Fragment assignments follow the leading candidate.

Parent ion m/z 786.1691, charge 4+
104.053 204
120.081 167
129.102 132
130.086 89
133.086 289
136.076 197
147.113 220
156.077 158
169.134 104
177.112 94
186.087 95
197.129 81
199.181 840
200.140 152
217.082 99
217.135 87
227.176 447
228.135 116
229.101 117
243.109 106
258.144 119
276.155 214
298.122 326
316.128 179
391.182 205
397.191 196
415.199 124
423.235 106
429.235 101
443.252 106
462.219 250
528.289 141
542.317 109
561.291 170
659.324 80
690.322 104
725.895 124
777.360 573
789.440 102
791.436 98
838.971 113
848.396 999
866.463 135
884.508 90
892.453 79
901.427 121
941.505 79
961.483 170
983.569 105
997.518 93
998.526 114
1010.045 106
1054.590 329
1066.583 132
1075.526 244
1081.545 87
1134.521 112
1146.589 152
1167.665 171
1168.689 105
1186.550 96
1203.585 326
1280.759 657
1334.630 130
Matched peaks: 104.05: Imm-M, 129.10: y(1)-H2O, 130.09: y(1)-NH3, 147.11: y(1), 186.09: internal AN, 199.18: a(2), 200.14: internal NI-CO, 217.08: internal SE, 227.18: b(2), 228.14: internal NI, 229.10: internal PM, 243.11: internal GAN, 258.14: y(2)-H2O, 276.16: y(2), 391.18: y(3), 415.20: internal PMSV, 429.24: internal ISEV, 443.25: b(4), 462.22: y(4), 528.29: internal PMSVL, 542.32: b(5), 561.29: y(5), 659.32: internal PMSVLM, 777.36: y(7), 789.44: b(15)-H2O++, 838.97: b(16)-H2O++, 848.40: y(8), 961.48: y(9), 1075.53: y(10), 1167.67: b(11), 1186.55: y(12)-NH3, 1203.59: y(12), 1280.76: b(12), 1334.63: y(13)
Sequence: LISEVIGERLGIPMSVLMGANIASEVADEK
P(correct): 0.99
Could also be: -
Mods: none; Monoisotopic mass: 3140.6461 Da; Cleavages seen: 16 of 29; Taxon: Homo sapiens

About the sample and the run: Sampled organism(s): Homo sapiens. Sample details: method: Q Exactive, LC-MS/MS. Digest: trypsin. Note that fragmentation was by HCD.